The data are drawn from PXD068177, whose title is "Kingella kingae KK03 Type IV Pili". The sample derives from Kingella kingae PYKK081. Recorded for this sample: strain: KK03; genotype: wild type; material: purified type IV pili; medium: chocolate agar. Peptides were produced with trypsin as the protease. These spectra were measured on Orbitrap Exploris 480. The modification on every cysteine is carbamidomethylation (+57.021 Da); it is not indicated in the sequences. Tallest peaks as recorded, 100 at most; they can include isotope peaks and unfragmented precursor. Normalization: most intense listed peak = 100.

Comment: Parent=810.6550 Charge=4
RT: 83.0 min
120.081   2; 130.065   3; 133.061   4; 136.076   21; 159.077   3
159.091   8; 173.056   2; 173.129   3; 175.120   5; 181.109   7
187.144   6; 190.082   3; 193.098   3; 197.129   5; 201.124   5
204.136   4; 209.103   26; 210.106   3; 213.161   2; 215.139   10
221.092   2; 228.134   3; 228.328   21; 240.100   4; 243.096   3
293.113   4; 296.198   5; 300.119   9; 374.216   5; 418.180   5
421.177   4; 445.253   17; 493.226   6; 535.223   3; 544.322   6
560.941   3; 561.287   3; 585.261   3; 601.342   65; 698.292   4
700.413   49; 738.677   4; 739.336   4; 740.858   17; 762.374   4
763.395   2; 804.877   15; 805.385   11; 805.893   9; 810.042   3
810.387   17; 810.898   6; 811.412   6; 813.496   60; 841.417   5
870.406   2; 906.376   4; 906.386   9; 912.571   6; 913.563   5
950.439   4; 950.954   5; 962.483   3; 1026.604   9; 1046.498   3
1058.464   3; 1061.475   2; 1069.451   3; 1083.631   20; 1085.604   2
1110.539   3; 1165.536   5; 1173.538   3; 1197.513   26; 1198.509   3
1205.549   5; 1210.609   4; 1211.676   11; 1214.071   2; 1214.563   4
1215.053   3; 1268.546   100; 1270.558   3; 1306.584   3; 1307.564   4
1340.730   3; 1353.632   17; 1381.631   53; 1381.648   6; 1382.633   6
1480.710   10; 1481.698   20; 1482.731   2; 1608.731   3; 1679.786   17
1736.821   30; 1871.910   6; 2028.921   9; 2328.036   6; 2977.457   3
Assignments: y(1) at 175.120; y(3) at 374.216; y(4) at 445.253; y(5) at 544.322; y(6) at 601.342; y(7) at 700.413; y(8) at 813.496; y(9) at 912.571; y(10) at 1026.604; y(11) at 1083.631; y(12) at 1211.676; y(13) at 1340.730; b(2) at 209.103; b(6) at 698.292; b(7) 2+ at 418.180; b(8) at 906.386; b(9) at 1069.451; b(9) 2+ at 535.223; b(10) at 1197.513; b(11) at 1268.546; b(12) at 1381.631; b(13) at 1480.710; b(13) 2+ at 740.858; b(14) 2+ at 804.877; b(15) at 1679.786; b(16) at 1736.821; b(17) 2+ at 950.439; b(18) at 2028.921; b(20) 3+ at 738.677; b(21) at 2328.036; b(22) 2+ at 1214.071; b(22)-NH3 2+ at 1205.549; a(2) at 181.109; a(12) at 1353.632; GY-CO internal at 193.098; IV internal at 213.161; GY internal at 221.092; VQ internal at 228.134; YE internal at 293.113; immonium Y at 136.076; b(2) 13C at 210.106; b(14) 2+ 13C at 805.385; b(14) 2+ 13C2 at 805.893; b(10) 13C at 1198.509; b(22) 2+ 13C at 1214.563; b(12) 13C at 1382.633
Top hit: HAPNYDHAYQAIVQAGYEQGNVLVGVAAQR (99%)
Modifications: none
Chemical formula: C143H215N43O44
Intensity explained: 73%
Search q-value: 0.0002
Order not shown by the fragments: H1-A2, P3-D6, A28-Q29